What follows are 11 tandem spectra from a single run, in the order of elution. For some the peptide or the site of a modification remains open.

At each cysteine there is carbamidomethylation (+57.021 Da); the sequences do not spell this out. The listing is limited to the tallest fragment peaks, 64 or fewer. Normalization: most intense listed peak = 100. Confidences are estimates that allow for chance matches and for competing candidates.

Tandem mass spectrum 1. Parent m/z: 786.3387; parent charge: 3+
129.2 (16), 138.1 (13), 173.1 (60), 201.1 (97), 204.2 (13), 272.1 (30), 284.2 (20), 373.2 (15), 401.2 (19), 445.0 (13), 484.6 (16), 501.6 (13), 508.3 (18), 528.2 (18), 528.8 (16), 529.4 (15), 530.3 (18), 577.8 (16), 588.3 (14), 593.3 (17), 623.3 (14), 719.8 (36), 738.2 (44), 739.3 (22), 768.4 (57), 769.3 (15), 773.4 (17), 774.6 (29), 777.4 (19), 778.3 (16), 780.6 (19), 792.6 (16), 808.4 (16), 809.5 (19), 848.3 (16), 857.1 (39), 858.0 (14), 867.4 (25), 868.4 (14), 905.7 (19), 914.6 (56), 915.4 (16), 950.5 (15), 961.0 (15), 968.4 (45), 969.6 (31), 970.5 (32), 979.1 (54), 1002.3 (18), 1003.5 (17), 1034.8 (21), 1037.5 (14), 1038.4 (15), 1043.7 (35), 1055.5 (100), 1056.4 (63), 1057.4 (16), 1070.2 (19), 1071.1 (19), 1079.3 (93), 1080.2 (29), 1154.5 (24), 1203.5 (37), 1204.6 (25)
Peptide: AEAEEN(deam)EKETAVSTEDDSHHK 90%
Observed mass: 2355.994 Da
Residues whose order the peaks leave open: A1-E2, K8-A11, S18-H19, H20-K21
Assignments: 129.2 is y1-H2O; 173.1 is a2; 201.1 is b2; 272.1 is b3; 284.2 is y2; 373.2 is a4; 401.2 is b4; 508.3 is y4; 530.3 is b5; 577.8 is y10²⁺; 593.3 is b11-H2O²⁺; 623.3 is y5; 738.2 is y6; 739.3 is y6 iso1; 780.6 is parent-H2O³⁺; 792.6 is y14²⁺; 857.1 is y15²⁺; 867.4 is y7; 868.4 is y7 iso1; 914.6 is y16²⁺; 968.4 is y8; 969.6 is y8 iso1; 979.1 is y17²⁺; 1037.5 is b19²⁺ or y9-H2O; 1038.4 is y9-NH3; 1043.7 is y18²⁺; 1055.5 is y9; 1056.4 is y9 iso1; 1070.2 is y19-H2O²⁺; 1079.3 is y19²⁺; 1154.5 is y10; 1203.5 is b11; 1204.6 is b11 iso1

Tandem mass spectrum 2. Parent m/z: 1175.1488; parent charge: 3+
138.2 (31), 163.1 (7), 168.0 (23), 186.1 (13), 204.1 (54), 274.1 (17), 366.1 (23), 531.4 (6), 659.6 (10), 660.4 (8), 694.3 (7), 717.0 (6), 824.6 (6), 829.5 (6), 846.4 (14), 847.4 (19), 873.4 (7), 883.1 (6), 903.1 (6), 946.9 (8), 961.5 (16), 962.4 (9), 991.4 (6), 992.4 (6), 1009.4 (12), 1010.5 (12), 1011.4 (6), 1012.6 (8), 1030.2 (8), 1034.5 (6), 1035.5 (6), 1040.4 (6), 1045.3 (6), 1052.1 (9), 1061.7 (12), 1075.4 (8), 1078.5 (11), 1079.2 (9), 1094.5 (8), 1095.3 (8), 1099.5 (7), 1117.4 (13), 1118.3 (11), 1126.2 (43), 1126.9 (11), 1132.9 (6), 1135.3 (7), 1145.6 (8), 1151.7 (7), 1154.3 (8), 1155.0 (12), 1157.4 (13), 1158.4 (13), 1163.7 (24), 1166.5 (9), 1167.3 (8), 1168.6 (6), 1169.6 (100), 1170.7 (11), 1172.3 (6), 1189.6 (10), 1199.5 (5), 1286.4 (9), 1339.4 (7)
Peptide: ELEHNAEETYGENDENTDDKNNDGEEQEVR with an M+1 precursor 45%; ELEHNAEETYGENDEN(deam)TDDKNNDGEEQEVR 35%; ELEHNAEETYGEN(deam)DENTDDKNNDGEEQEVR 5%
Observed mass: 3522.425 Da (M+1 peak)
Assignments (first sequence): 274.1 is y2; 531.4 is y4; 659.6 is y11²⁺; 660.4 is y5; 694.3 is b6; 717.0 is y12²⁺; 829.5 is y7-NH3; 846.4 is y7; 961.5 is y8; 962.4 is y8 iso1; 1035.5 is b9-H2O; 1052.1 is y18-H2O²⁺; 1075.4 is y9; 1094.5 is b19-H2O²⁺ or y28³⁺; 1154.3 is y20²⁺; 1158.4 is b20-H2O²⁺; 1189.6 is y10; 1199.5 is b10-NH3; 1286.4 is y22²⁺; 1339.4 is b23²⁺

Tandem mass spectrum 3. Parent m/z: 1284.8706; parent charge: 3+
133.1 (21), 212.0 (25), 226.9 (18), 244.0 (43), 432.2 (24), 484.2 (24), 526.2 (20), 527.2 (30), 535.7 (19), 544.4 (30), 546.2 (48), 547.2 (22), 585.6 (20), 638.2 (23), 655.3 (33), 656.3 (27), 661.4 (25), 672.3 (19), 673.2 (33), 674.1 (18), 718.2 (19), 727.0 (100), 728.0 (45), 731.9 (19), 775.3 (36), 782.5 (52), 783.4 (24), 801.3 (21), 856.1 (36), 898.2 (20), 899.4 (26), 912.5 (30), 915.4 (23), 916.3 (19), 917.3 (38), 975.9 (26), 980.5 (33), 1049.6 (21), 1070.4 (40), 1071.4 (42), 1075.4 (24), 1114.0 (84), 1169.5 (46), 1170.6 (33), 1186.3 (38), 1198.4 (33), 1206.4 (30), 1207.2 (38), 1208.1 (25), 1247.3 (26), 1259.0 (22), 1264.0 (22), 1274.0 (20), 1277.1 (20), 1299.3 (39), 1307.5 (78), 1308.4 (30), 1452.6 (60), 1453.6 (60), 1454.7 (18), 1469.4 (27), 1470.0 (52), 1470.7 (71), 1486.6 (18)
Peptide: DQGNQ(deam)EQDPNISNGEEEEEKEPGEVGTHNDNQER 50%; DQGN(deam)QEQDPNISNGEEEEEKEPGEVGTHNDNQER 40%; DQ(deam)GNQEQDPNISNGEEEEEKEPGEVGTHNDNQER 5%
Observed mass: 3851.590 Da
Assignments (first sequence): 226.9 is b2-NH3; 244.0 is b2; 432.2 is y3; 526.2 is b5-H2O; 535.7 is y9²⁺; 546.2 is y4; 547.2 is y4 iso1; 661.4 is y5; 673.2 is b6; 674.1 is b6 iso1; 727.0 is y13²⁺; 775.3 is y6; 801.3 is b7; 898.2 is b8-H2O; 899.4 is b8-NH3; 912.5 is y7; 975.9 is y17-NH3²⁺ or y17-H2O²⁺; 1070.4 is y9; 1114.0 is y19²⁺; 1169.5 is y10; 1170.6 is y10 iso1; 1206.4 is y21²⁺; 1264.0 is y22²⁺; 1307.5 is y23²⁺; 1452.6 is y13; 1453.6 is y13 iso1; 1469.4 is y26²⁺

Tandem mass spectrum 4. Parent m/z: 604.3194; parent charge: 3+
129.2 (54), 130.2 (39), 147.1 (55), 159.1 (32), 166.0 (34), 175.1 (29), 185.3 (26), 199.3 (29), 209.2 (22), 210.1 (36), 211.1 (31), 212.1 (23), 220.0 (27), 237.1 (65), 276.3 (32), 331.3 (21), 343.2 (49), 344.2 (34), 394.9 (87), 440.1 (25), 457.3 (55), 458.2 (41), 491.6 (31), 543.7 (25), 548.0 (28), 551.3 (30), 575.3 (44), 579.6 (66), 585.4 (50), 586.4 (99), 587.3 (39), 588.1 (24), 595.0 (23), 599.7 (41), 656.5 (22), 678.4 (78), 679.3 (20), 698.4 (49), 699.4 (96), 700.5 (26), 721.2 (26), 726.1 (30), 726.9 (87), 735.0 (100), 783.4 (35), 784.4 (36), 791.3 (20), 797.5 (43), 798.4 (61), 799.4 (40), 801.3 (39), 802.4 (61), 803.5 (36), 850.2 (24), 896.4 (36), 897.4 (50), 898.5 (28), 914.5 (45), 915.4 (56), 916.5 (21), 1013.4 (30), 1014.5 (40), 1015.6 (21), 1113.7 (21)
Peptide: LHQ(deam)YDGSIVVIQNPAR 85%
Observed mass: 1809.936 Da
Residues whose order the peaks leave open: L1-S7
Assignments: 175.1 is y1; 343.2 is y3; 457.3 is y4; 585.4 is y5; 698.4 is y6; 726.1 is b13-H2O²⁺; 735.0 is b13²⁺; 783.4 is b14²⁺; 784.4 is b7-H2O; 797.5 is y7; 802.4 is b7; 803.5 is b7 iso1; 915.4 is b8; 916.5 is b8 iso1; 1014.5 is b9; 1015.6 is b9 iso1; 1113.7 is b10

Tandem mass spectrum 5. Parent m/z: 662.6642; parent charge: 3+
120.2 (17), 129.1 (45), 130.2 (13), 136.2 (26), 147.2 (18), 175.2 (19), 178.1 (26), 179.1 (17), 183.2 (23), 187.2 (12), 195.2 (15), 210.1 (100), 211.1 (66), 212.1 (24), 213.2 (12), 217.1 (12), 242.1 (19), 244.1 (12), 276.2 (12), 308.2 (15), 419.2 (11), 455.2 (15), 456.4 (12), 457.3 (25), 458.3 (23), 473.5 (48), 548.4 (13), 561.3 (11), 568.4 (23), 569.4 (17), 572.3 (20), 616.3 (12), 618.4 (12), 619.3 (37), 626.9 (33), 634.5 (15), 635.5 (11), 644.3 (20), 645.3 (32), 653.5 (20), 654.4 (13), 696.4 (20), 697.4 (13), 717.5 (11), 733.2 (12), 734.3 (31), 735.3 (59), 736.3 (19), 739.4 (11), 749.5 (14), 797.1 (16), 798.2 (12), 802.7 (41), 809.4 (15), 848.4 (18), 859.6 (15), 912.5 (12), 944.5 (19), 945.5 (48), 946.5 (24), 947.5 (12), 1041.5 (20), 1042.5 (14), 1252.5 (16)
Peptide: GHLFLQ(deam)TDQPIYNPGQ(deam)R 35%; GHLFLQTDQ(deam)PIYNPGQ(deam)R 25%; GHLFLQTDQ(deam)PIYN(deam)PGQR 20%; GHLFLQTDQPIYNPGQ(deam)R with an M+1 precursor 10%
Observed mass: 1984.971 Da
Assignments (first sequence): 120.2 is imm F; 136.2 is imm Y; 175.2 is y1; 195.2 is b2; 308.2 is b3; 455.2 is b4; 457.3 is b8²⁺; 458.3 is y4; 473.5 is y8²⁺; 568.4 is b5; 572.3 is y5; 645.3 is y11²⁺; 735.3 is y6; 736.3 is y6 iso1; 848.4 is y7; 945.5 is y8; 946.5 is y8 iso1; 1041.5 is b9; 1042.5 is b9 iso1

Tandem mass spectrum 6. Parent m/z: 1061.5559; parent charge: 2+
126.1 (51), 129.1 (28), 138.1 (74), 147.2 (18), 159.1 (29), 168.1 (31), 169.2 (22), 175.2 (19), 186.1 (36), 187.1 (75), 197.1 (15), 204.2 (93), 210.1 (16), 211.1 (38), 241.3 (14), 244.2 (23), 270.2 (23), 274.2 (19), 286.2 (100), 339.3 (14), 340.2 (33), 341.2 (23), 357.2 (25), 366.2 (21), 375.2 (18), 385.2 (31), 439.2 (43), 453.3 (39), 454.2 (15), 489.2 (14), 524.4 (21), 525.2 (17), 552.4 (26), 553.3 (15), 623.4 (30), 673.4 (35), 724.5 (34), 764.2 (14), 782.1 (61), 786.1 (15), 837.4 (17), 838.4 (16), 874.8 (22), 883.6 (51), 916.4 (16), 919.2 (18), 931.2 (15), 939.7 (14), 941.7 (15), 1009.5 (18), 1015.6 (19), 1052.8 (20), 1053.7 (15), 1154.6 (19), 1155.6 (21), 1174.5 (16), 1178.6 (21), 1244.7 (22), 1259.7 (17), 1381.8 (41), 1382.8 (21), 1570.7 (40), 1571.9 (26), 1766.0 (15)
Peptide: IPLEVPVDEDVGAN(deam)GLQTVR 85%
Observed mass: 2121.097 Da
Residues whose order the peaks leave open: I1-P2, L3-E4, P6-D8, E9-D10, G12-N14, G15-Q17
Assignments: 175.2 is y1; 211.1 is b2; 274.2 is y2; 357.2 is y3-H2O; 375.2 is y3; 453.3 is b4; 454.2 is b4 iso1; 524.4 is a5; 552.4 is b5; 673.4 is y6; 786.1 is y15²⁺; 916.4 is y9; 1015.6 is y10; 1052.8 is parent-H2O²⁺; 1178.6 is a11; 1259.7 is y12; 1570.7 is y15; 1571.9 is y15 iso1

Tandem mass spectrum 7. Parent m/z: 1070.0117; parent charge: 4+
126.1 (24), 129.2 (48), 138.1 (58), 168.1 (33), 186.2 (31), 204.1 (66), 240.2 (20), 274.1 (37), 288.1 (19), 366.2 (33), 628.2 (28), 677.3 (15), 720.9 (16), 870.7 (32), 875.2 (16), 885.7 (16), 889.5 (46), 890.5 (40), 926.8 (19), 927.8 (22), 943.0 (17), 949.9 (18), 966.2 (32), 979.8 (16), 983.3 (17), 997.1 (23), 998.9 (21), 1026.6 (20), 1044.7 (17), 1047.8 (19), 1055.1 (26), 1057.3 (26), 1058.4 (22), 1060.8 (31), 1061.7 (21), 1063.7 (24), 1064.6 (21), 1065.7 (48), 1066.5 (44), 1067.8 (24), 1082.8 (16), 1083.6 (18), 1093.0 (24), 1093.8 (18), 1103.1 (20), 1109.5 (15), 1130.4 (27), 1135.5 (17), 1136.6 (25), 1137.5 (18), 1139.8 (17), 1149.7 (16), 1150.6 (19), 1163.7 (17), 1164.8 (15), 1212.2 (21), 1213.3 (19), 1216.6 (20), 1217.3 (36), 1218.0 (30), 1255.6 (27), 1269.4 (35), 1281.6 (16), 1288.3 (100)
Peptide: TGEKPN(deam)GSVEPERELDLPVDLDDISEADLDHPDLFQNR with an M+1 precursor 90%
Observed mass: 4276.018 Da (M+1 peak)
Residues whose order the peaks leave open: T1-E3, K4-P5, G7-E10, E12-D16, L17-D20, L21-D22, I24-E26, A27-D30, P32-D33, L34-R38
Assignments: 288.1 is b3; 628.2 is b6; 677.3 is y5; 720.9 is y12²⁺; 870.7 is b16²⁺; 885.7 is y15²⁺; 889.5 is y7; 943.0 is y16²⁺; 1026.6 is y8; 1057.3 is y18²⁺; 1060.8 is y27³⁺; 1065.7 is parent-H2O⁴⁺; 1082.8 is b20²⁺; 1093.0 is y28³⁺; 1217.3 is y32³⁺; 1255.6 is y33³⁺; 1269.4 is y22²⁺

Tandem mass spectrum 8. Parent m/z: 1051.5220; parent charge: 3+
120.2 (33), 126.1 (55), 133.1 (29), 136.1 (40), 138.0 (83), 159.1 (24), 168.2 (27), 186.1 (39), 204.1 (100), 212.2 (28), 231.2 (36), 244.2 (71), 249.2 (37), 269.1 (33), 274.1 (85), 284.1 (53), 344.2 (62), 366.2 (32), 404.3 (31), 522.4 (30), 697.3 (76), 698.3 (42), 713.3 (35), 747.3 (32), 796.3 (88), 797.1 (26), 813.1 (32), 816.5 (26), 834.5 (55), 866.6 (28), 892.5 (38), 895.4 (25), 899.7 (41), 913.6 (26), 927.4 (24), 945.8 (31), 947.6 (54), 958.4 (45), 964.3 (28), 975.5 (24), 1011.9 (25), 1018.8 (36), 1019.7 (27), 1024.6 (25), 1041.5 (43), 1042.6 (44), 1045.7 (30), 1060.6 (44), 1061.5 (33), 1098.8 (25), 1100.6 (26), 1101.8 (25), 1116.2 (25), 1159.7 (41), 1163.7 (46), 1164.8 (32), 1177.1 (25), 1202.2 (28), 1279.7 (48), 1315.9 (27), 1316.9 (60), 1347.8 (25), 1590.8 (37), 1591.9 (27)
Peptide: FTLCPNGYYFAIDPNGYVLLHPNLQ(deam)PK 80%; FTLCPNGYYFAIDPNGYVLLHPN(deam)LQPK 15%
Observed mass: 3151.544 Da
Assignments (first sequence): 120.2 is imm F; 136.1 is imm Y; 244.2 is y2; 249.2 is b2; 344.2 is b3-H2O; 697.3 is y6; 698.3 is y6 iso1; 747.3 is y13²⁺; 796.3 is y14²⁺; 816.5 is y7-H2O; 834.5 is y7; 945.8 is y17²⁺; 947.6 is y8; 1042.6 is y9-H2O; 1045.7 is parent-H2O³⁺; 1060.6 is y9; 1061.5 is y9 iso1; 1100.6 is y19²⁺; 1159.7 is y10; 1590.8 is y14; 1591.9 is y14 iso1

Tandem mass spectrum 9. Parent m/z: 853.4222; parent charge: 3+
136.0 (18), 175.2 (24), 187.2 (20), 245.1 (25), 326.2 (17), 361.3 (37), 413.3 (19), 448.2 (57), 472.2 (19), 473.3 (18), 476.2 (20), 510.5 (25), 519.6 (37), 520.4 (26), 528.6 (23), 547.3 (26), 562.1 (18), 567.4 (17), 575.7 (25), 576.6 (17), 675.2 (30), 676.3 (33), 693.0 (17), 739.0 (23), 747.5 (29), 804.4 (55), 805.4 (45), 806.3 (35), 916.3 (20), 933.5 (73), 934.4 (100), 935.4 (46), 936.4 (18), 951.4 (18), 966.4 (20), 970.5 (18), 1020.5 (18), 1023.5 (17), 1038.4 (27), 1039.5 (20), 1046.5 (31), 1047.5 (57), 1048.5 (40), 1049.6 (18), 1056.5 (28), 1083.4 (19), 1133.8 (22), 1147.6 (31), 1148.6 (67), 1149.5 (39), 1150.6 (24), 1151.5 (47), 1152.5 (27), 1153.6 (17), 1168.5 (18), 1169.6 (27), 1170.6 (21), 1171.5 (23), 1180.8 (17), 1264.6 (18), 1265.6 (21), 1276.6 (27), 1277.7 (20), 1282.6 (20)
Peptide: QALNEHFQ(deam)SILQTLEEQ(deam)VSGER 55%; QALN(deam)EHFQSILQTLEEQVSGER with an M+1 precursor 25%
Observed mass: 2557.245 Da
Assignments (first sequence): 175.2 is y1; 361.3 is y3; 448.2 is y4; 547.3 is y5; 675.2 is b6-H2O; 676.3 is y6; 747.5 is b13-H2O²⁺; 805.4 is y7; 933.5 is y16²⁺; 934.4 is y8; 935.4 is y8 iso1; 951.4 is b8-H2O; 1038.4 is b9-H2O; 1047.5 is y9; 1048.5 is y9 iso1; 1056.5 is b9; 1148.6 is y10; 1149.5 is y10 iso1; 1151.5 is b10-H2O; 1169.6 is b10; 1170.6 is b10 iso1; 1264.6 is b11-H2O; 1265.6 is b11-NH3; 1276.6 is y11; 1277.7 is y11 iso1; 1282.6 is b11

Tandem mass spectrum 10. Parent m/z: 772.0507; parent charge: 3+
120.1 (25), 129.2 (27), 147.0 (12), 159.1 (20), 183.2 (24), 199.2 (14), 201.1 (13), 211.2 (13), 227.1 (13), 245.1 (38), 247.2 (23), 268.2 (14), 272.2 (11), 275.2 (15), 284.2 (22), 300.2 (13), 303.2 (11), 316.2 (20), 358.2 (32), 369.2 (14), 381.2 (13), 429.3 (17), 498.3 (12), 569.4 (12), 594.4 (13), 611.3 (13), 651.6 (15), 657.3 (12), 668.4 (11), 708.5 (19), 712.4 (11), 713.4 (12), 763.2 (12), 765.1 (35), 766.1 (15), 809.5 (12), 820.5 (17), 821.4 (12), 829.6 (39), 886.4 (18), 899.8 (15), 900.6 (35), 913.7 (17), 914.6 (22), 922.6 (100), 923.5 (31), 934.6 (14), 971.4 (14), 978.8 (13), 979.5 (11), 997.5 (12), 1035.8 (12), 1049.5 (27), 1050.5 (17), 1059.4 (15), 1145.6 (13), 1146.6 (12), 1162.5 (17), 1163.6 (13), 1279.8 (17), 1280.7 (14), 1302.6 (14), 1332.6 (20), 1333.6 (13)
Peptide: EDLIWELLNQ(deam)AQEHFGKDK 50%; EDLIWELLN(deam)QAQEHFGKDK 40%; EDLIWELLNQAQ(deam)EHFGKDK 5%
Observed mass: 2313.130 Da
Assignments (first sequence): 120.1 is imm F; 147.0 is y1; 159.1 is imm W; 227.1 is b2-H2O; 245.1 is b2; 358.2 is b3; 594.4 is y5; 657.3 is b5; 708.5 is y12²⁺; 713.4 is y6-H2O; 765.1 is y13²⁺; 829.6 is y14²⁺; 922.6 is y15²⁺; 934.6 is b15²⁺; 971.4 is y8-NH3; 1035.8 is y17²⁺; 1059.4 is y9; 1302.6 is y11

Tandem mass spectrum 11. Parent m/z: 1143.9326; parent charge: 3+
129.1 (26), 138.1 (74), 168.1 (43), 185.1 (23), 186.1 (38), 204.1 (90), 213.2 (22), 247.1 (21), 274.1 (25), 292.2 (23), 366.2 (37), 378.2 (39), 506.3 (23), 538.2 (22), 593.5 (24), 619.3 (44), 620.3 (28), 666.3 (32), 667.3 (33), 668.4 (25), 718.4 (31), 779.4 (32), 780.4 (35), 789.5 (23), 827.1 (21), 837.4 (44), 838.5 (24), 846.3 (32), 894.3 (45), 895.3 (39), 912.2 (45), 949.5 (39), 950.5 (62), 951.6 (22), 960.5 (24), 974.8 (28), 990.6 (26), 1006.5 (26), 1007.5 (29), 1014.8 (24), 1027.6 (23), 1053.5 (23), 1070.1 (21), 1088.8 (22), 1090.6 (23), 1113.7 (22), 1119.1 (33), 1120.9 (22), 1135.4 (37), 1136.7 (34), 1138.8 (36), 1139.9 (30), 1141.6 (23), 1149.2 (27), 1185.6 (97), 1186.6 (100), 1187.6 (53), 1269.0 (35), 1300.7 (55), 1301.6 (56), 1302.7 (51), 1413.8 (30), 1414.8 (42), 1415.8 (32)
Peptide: FVYQQ(deam)IGLGPIEEDTILVIDPNNAAVLQSSGK 70%; FVYQ(deam)QIGLGPIEEDTILVIDPNNAAVLQSSGK 15%
Observed mass: 3428.776 Da
Assignments (first sequence): 129.1 is y1-H2O; 186.1 is y2-H2O; 204.1 is y2; 247.1 is b2; 274.1 is y3-NH3; 378.2 is y4; 506.3 is y5; 538.2 is b4; 593.5 is y12²⁺; 619.3 is y6; 667.3 is b5; 718.4 is y7; 780.4 is b6; 789.5 is y8; 837.4 is b7; 838.5 is b7 iso1; 950.5 is b8; 951.6 is b8 iso1; 1007.5 is b9; 1185.6 is y12; 1300.7 is y13; 1301.6 is y13 iso1; 1413.8 is y14

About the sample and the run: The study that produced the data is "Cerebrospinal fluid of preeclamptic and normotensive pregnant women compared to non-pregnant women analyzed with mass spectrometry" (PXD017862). In terms of species, the sample is from Homo sapiens. Sample conditions: material: cerebrospinal fluid. Protease: trypsin. Fragmentation was carried out by HCD, with Orbitrap Fusion Lumos as the instrument. MS2 resolution: low (0.5 m/z tolerance).